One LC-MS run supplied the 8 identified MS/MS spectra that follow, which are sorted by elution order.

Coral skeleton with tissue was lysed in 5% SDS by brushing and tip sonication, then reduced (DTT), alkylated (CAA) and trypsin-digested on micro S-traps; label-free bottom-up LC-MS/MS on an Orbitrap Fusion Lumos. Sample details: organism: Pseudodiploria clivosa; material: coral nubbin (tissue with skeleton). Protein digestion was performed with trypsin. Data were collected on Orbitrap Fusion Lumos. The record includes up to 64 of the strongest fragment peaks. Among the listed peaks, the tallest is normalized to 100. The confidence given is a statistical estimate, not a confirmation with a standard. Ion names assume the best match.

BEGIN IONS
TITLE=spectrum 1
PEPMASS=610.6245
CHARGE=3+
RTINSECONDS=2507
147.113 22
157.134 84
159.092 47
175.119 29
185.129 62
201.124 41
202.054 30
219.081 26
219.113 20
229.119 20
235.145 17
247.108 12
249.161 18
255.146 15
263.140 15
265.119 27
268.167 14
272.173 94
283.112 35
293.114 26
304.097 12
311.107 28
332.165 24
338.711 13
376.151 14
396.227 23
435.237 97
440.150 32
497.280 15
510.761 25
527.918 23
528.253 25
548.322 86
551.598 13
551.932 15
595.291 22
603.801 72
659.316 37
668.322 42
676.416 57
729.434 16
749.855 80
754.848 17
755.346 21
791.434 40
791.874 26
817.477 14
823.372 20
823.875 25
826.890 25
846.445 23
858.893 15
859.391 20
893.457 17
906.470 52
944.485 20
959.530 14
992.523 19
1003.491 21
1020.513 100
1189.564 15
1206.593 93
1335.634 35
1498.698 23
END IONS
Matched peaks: 175.12 -> y_1 +R, 272.17 -> y_2 +P, 435.24 -> y_3 +Y, 548.32 -> y_4 +L, 676.42 -> y_5 +K, 338.71 -> y_5^2, 396.23 -> y_6^2 +D, 906.47 -> y_7 +D, 1020.51 -> y_8 +N, 510.76 -> y_8^2, 1206.59 -> y_9 +W, 603.80 -> y_9^2, 1335.63 -> y_10 +E, 668.32 -> y_10^2, 1498.70 -> y_11 +Y, 749.86 -> y_11^2, 823.37 -> y_12^2 +M[Oxidation], 858.89 -> y_13^2 +A, 185.13 -> b_2 +LA, 332.17 -> b_3 +M[Oxidation], 255.15 -> y_2-17, 1003.49 -> y_8-17, 1189.56 -> y_9-17, 595.29 -> y_9-17^2, 659.32 -> y_10-18^2, 826.89 -> y_13-64^2, 268.17 -> b_3-64, 157.13 -> a_2, 219.08 -> int AM[Oxidation], 265.12 -> int YE-28, 283.11 -> int M[Oxidation]Y-28, 293.11 -> int YE, 311.11 -> int M[Oxidation]Y, 440.15 -> int M[Oxidation]YE, 159.09 -> Imm-W, 823.88 -> y_12^2 M+1, 859.39 -> y_13^2 M+1
Top hit: LAM[Oxidation]YEWNDDKLYPR
Probability: 99%
Intensity explained: 74%; Cleavages seen: 13 of 13; Residues the ladder does not order: none

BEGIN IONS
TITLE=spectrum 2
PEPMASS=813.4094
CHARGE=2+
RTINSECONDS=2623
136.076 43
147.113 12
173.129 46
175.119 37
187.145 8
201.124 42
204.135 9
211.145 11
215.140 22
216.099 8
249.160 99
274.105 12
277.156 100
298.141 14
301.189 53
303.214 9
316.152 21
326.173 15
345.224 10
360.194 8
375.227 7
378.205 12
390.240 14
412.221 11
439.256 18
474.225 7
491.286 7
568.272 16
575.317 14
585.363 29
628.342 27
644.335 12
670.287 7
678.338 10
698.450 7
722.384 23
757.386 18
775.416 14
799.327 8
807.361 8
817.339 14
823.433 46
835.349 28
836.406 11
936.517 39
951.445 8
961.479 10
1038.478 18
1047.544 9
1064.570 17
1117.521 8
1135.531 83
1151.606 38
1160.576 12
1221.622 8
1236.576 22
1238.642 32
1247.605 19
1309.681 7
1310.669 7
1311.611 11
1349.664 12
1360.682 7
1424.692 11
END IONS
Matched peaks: 147.11 -> y_1 +K, 204.14 -> y_2 +G, 301.19 -> y_3 +P, 951.45 -> y_9, 1038.48 -> y_10 +S, 1135.53 -> y_11 +P, 568.27 -> y_11^2, 1236.58 -> y_12 +T, 1349.66 -> y_13 +L, 277.16 -> b_2 +IY, 390.24 -> b_3 +L, 491.29 -> b_4 +T, 412.22 -> y_4-18, 1117.52 -> y_11-18, 249.16 -> a_2, 187.15 -> int LT-28, 215.14 -> int LT, 274.11 -> int DGT, 360.19 -> int YLT-18, 378.21 -> int YLT, 136.08 -> Imm-Y
Top hit: IYLTPSDGTTFEPGK
Probability: 99%
Intensity explained: 44%; Cleavages seen: 8 of 14; Residues the ladder does not order: I1-Y2, D7-E12

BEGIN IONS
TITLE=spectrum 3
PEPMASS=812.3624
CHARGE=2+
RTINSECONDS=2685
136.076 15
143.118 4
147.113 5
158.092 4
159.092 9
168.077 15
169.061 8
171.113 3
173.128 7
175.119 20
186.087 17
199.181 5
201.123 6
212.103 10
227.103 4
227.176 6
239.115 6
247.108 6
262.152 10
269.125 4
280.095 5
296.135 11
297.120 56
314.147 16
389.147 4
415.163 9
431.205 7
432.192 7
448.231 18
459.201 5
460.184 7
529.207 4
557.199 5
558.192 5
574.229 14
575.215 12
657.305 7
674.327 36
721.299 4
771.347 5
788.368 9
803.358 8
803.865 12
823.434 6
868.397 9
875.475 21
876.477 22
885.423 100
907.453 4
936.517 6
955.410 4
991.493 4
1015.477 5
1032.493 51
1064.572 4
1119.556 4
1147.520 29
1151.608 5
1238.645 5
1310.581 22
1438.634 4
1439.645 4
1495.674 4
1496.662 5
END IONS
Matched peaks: 175.12 -> y_1 +R, 262.15 -> y_2 +S, 448.23 -> y_3 +W, 674.33 -> y_5 +PE, 788.37 -> y_6 +N, 885.42 -> y_7 +P, 1032.49 -> y_8 +F, 1147.52 -> y_9 +D, 1310.58 -> y_10 +Y, 1438.63 -> y_11 +Q, 1495.67 -> y_12 +G, 186.09 -> b_2 +QG, 314.15 -> b_3 +Q, 431.21 -> y_3-17, 657.31 -> y_5-17, 771.35 -> y_6-17, 868.40 -> y_7-17, 168.08 -> b_2-18, 169.06 -> b_2-17, 296.14 -> b_3-18, 297.12 -> b_3-17, 459.20 -> b_4-18, 460.18 -> b_4-17, 574.23 -> b_5-18, 575.22 -> b_5-17, 721.30 -> b_6-18, 158.09 -> a_2, 803.36 -> precursor-18^2, 212.10 -> int PN, 227.10 -> int PE, 136.08 -> Imm-Y, 159.09 -> Imm-W, 803.87 -> precursor-18^2 M+1, 1439.65 -> y_11 M+1
Top hit: QGQYDFPNPEWSR
Probability: 99%
Intensity explained: 75%; Cleavages seen: 11 of 12; Residues the ladder does not order: P9-E10

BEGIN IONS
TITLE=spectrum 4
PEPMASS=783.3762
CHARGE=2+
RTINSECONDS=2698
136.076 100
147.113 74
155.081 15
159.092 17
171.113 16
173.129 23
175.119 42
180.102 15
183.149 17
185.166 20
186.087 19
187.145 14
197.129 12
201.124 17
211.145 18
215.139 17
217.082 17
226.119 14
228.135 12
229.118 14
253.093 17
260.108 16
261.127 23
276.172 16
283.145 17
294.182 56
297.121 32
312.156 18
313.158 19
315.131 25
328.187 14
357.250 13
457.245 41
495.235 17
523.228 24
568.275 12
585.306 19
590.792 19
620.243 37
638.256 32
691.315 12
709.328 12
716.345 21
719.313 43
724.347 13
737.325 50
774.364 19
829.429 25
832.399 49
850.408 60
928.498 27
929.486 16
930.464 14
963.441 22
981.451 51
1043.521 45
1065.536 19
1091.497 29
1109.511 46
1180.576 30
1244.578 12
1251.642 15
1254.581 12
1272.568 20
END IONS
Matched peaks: 147.11 -> y_1 +K, 294.18 -> y_2 +F, 457.25 -> y_3 +Y, 585.31 -> y_4 +Q, 716.35 -> y_5 +M, 829.43 -> y_6 +L, 928.50 -> y_7 +V, 1043.52 -> y_8 +D, 1180.58 -> y_9 +H, 590.79 -> y_9^2, 315.13 -> b_3 +EGQ, 523.23 -> b_5 +AH, 638.26 -> b_6 +D, 737.33 -> b_7 +V, 850.41 -> b_8 +L, 981.45 -> b_9 +M, 1109.51 -> b_10 +Q, 1272.57 -> b_11 +Y, 276.17 -> y_2-18, 568.28 -> y_4-17, 297.12 -> b_3-18, 620.24 -> b_6-18, 719.31 -> b_7-18, 832.40 -> b_8-18, 963.44 -> b_9-18, 1091.50 -> b_10-18, 495.24 -> a_5, 709.33 -> a_7, 1244.58 -> a_11, 774.36 -> precursor-18^2, 186.09 -> int GQ, 253.09 -> int HD, 260.11 -> int MQ, 328.19 -> int DVL, 136.08 -> Imm-Y
Top hit: EGQAHDVLMQYFK
Probability: 99%
Intensity explained: 70%; Cleavages seen: 10 of 12; Residues the ladder does not order: E1-Q3

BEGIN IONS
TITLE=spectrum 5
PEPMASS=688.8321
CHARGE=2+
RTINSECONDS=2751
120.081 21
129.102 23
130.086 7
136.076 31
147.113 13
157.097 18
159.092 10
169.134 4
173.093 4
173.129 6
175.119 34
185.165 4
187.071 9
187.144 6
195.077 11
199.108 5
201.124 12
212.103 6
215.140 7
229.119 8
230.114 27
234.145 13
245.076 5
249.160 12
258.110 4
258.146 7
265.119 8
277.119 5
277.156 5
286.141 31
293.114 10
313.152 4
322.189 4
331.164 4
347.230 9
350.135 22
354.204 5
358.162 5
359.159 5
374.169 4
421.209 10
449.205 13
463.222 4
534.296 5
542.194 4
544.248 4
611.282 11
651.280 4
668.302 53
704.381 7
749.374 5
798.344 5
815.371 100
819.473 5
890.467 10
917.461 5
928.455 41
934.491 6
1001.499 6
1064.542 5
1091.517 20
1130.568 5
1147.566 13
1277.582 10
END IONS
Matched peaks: 175.12 -> y_1 +R, 611.28 -> y_5, 668.30 -> y_6 +G, 815.37 -> y_7 +F, 928.46 -> y_8 +I, 1091.52 -> y_9 +Y, 1277.58 -> y_11 +GE, 157.10 -> b_2 +VG, 286.14 -> b_3 +E, 449.21 -> b_4 +Y, 374.17 -> y_3-17, 651.28 -> y_6-17, 798.34 -> y_7-17, 129.10 -> a_2, 258.15 -> a_3, 421.21 -> a_4, 187.07 -> int GE, 249.16 -> int YI-28, 265.12 -> int YT, 277.16 -> int YI, 293.11 -> int EY, 350.14 -> int GEY, 463.22 -> int GEYI, 120.08 -> Imm-F, 136.08 -> Imm-Y
Top hit: VGEYIFGGYTDR
Probability: 99%
Intensity explained: 65%; Cleavages seen: 8 of 11; Residues the ladder does not order: G8-D11

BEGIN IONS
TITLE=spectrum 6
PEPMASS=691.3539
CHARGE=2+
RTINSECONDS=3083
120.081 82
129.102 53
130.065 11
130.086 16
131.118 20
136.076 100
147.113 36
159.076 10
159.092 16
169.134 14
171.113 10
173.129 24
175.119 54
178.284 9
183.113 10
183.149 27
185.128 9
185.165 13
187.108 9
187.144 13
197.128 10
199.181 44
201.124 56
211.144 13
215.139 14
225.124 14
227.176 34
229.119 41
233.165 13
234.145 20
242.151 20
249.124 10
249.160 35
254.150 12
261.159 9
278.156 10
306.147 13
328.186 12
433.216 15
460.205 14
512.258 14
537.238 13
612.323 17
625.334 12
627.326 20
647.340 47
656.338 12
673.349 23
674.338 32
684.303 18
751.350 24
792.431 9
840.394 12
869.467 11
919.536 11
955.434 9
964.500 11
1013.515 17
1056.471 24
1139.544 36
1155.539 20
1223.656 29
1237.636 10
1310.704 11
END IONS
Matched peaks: 147.11 -> y_1 +K, 537.24 -> y_5, 684.30 -> y_6 +F, 840.39 -> y_8 +GV, 1056.47 -> y_10 +TD, 1155.54 -> y_11 +V, 227.18 -> b_2 +LI, 129.10 -> y_1-18, 130.09 -> y_1-17, 187.11 -> y_2-17, 199.18 -> a_2, 120.08 -> Imm-F
Top hit: LIVTDGVFSMDGK
Probability: 99%
Intensity explained: 26%; Cleavages seen: 6 of 12; Residues the ladder does not order: T4-D5, G6-V7, S9-G12

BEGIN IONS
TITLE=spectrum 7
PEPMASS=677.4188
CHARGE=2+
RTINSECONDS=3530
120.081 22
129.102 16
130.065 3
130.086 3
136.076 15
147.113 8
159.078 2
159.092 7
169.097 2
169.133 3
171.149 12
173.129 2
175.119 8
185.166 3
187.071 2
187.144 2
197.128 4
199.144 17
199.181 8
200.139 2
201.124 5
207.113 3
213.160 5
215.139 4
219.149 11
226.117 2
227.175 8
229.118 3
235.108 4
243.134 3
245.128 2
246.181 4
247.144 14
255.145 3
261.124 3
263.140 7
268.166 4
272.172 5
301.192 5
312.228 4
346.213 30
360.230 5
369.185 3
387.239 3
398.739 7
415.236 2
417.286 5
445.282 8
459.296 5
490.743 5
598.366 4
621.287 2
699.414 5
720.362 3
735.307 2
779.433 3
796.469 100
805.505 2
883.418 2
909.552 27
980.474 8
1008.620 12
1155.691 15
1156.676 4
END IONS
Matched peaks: 175.12 -> y_1 +R, 272.17 -> y_2 +P, 598.37 -> y_5 +VLN, 699.41 -> y_6 +T, 796.47 -> y_7 +P, 398.74 -> y_7^2, 909.55 -> y_8 +L, 1008.62 -> y_9 +V, 1155.69 -> y_10 +F, 199.14 -> b_2 +VV, 346.21 -> b_3 +F, 445.28 -> b_4 +V, 255.15 -> y_2-17, 369.19 -> y_3-17, 171.15 -> a_2, 417.29 -> a_4, 173.13 -> int TV-28, 185.17 -> int VL-28, 201.12 -> int TV, 213.16 -> int VL, 219.15 -> int VF-28, 247.14 -> int VF, 360.23 -> int FVL, 459.30 -> int VFVL, 120.08 -> Imm-F
Top hit: VVFVLPTVLNPR
Probability: 99%
Intensity explained: 66%; Cleavages seen: 8 of 11; Residues the ladder does not order: V8-N10

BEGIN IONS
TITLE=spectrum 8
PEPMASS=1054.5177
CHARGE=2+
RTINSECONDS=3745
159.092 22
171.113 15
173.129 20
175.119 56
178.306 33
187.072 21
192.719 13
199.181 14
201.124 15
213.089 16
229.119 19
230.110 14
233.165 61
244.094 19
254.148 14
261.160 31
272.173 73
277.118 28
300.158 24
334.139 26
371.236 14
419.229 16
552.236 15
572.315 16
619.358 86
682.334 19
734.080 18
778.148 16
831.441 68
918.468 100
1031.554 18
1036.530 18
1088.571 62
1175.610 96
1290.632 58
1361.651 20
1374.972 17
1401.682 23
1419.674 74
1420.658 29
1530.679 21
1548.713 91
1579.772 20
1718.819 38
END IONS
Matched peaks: 175.12 -> y_1 +R, 272.17 -> y_2 +P, 371.24 -> y_3 +V, 619.36 -> y_5 +TF, 831.44 -> y_7 +PD, 918.47 -> y_8 +S, 1031.55 -> y_9 +L, 1088.57 -> y_10 +G, 1175.61 -> y_11 +S, 1290.63 -> y_12 +D, 1419.67 -> y_13 +E, 1548.71 -> y_14 +E, 1718.82 -> y_16 +GL, 261.16 -> b_2 +LF, 1401.68 -> y_13-18, 233.17 -> a_2, 171.11 -> int GL, 173.13 -> int LS-28, 187.07 -> int EG, 201.12 -> int LS, 213.09 -> int PD, 277.12 -> int FE, 300.16 -> int EGL, 334.14 -> int FEG
Top hit: LFEGLEEDSGLSPDTFVPR
Probability: 99%
Intensity explained: 75%; Cleavages seen: 14 of 18; Residues the ladder does not order: L1-F2, G4-L5, P13-D14, T15-F16